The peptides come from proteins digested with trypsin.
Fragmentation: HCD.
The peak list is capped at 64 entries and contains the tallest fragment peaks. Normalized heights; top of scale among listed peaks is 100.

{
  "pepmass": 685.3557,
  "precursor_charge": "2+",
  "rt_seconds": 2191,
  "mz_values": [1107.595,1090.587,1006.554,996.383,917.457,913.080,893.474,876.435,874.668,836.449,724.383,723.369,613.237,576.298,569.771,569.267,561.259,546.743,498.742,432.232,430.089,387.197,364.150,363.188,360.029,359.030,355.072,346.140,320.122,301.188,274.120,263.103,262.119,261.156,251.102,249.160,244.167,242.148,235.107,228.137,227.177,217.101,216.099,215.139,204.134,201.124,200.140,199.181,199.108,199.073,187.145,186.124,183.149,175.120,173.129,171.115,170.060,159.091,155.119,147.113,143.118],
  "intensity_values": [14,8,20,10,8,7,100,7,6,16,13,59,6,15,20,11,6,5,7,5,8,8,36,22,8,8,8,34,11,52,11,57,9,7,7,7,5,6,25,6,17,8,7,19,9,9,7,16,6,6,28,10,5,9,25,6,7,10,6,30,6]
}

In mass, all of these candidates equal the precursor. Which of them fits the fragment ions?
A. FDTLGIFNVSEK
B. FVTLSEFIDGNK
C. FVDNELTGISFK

Selected: A, FDTLGIFNVSEK. Ion matches (b and y): 10 for A, 2 for B and 1 for C.

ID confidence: high
Ions assigned: [(143.12, "int(LG-CO)"), (147.11, "y1"), (171.12, "int(LG)"), (187.15, "int(TL-CO)"), (215.14, "int(TL)"), (235.11, "a2"), (262.12, "int(FN)"), (263.10, "b2"), (346.14, "b3-H2O"), (363.19, "y3"), (364.15, "b3"), (576.30, "y5"), (723.37, "y6"), (836.45, "y7"), (876.44, "y8-NH3"), (893.47, "y8"), (1006.55, "y9"), (1090.59, "y10-NH3"), (1107.60, "y10")]